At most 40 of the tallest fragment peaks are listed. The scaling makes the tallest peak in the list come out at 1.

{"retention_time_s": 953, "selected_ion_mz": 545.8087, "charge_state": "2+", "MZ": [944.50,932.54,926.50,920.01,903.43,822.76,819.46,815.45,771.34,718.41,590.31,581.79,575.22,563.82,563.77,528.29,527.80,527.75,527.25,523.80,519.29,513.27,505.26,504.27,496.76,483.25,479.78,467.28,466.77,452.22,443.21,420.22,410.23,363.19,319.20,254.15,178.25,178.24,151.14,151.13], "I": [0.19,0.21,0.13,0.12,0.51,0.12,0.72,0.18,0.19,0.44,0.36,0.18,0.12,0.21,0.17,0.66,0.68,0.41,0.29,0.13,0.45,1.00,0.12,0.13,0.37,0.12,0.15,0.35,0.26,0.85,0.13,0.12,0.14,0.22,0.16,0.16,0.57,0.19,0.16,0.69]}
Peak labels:
| m/z | ion |
|---|---|
| 254.15 | b3-H2O |
| 363.19 | y3 |
| 410.23 | y7++ |
| 466.77 | y8++ |
| 590.31 | y5 |
| 718.41 | y6 |
| 815.45 | b8 |
| 819.46 | y7 |
| 926.50 | b9-H2O |
| 932.54 | y8 |
| 944.50 | b9 |
Assignment: GTLTKNLSEK [almost certain]
Modified residues: none
Theoretical neutral mass: 1089.6030 Da
Explained intensity: 24%
Bonds covered: 7 of 9
Protein match: Rap guanine nucleotide exchange factor 6 (RAPGEF6, Q8TEU7)
Location: 1139-1148
Taxon: Homo sapiens
Residues whose order the peaks leave open: G1-T2, N6-L7

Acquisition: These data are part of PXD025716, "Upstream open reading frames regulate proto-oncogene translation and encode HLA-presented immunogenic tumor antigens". The sample analysed here came from Homo sapiens. Sample conditions: material: CD34-enriched hematopoietic progenitor cells from mobilized blood; clinical group: benign (no hematological malignancy); extract: HLA class I peptides (W6/32 immunoaffinity); method: nano-LC-MS/MS, Orbitrap Fusion Lumos, CID, positive. Protease treatment was omitted before the peptides were measured. Fragmentation mode: CID.